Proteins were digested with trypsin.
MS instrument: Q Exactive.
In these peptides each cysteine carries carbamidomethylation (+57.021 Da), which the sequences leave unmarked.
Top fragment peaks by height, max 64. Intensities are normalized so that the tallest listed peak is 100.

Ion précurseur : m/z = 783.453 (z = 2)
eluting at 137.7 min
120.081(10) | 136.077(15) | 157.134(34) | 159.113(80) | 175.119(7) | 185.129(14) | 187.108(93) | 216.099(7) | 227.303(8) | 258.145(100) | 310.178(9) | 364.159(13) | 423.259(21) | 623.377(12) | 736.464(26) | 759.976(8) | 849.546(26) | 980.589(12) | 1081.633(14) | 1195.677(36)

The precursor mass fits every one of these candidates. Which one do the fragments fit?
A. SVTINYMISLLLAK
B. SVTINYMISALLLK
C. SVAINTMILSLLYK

Candidate C.

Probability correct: 0.99
Ion assignments: 136.077 [Y immonium], 157.134 [int. AI-CO], 159.113 [a2], 185.129 [int. AI], 187.108 [b2], 216.099 [int. NT], 258.145 [b3], 310.178 [y2], 423.259 [y3], 623.377 [y5], 736.464 [y6], 849.546 [y7], 980.589 [y8], 1081.633 [y9], 1195.677 [y10]